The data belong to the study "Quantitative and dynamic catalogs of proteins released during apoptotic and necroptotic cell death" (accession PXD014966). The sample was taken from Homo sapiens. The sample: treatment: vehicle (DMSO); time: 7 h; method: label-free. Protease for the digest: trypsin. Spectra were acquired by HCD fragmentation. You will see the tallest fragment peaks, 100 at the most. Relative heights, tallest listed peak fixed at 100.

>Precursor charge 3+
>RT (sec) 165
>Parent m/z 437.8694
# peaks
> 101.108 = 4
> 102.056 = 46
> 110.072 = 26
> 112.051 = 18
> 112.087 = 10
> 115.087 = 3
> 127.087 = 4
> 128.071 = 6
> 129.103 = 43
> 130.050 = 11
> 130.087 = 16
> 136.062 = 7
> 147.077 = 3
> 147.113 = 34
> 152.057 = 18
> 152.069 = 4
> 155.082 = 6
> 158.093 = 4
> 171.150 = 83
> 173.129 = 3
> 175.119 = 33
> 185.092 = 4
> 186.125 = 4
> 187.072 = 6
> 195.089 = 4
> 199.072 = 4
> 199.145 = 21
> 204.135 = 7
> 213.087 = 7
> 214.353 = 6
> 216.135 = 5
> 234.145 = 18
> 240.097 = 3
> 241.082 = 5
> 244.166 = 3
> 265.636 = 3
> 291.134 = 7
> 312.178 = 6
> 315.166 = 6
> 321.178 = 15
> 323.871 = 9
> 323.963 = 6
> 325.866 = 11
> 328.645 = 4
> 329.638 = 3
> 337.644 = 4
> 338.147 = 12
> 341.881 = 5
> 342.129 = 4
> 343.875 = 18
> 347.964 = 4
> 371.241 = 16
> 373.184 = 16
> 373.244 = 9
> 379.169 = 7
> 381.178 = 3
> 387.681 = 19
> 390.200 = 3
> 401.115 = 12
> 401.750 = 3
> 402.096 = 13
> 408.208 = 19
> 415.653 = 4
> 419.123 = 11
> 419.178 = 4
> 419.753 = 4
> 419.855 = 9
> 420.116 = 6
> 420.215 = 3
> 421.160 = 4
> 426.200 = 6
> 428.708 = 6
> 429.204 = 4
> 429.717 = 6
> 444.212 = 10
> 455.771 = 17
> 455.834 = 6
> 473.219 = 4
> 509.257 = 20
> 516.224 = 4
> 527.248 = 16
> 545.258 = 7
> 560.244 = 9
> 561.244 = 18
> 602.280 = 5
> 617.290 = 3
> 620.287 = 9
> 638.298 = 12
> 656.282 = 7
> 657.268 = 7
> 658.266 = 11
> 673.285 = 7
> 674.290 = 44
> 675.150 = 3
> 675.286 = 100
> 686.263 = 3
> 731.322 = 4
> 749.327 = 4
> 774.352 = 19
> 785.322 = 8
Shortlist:
1. KGEETEETSSSK, high, 99%
Modified residues: none; Elemental formula: C51H86N14O26; Calculated monoisotopic mass: 1310.5838 Da; Error: +2.0 ppm; Protein match: Craniofacial development protein 1 (CFDP1, Q9UEE9); Protein positions: 135-146; Organism: Homo sapiens; Precursor neutral mass: 1310.586 Da; Order not shown by the fragments: K1-G2
Identified fragments:
- imm. E, 102.056
- b6, 674.290
- y1-H2O, 129.103
- y1, 147.113
- y5, 509.257
- y4, 408.208
- y2, 234.145
- b5-H2O, 527.248
- y1-NH3, 130.087
- y3, 321.178
- y6, 638.298
- b4, 444.212
- y6-H2O, 620.287
- b7-H2O, 785.322
- b5, 545.258
- b6-NH3, 657.268
- b6-H2O, 656.282
- b4-H2O, 426.200
- b3, 315.166
- y2-H2O, 216.135
- a1, 101.108
- b2, 186.125
- b6-H2O(2+), 328.645
- y7-H2O, 749.327
- y4-H2O, 390.200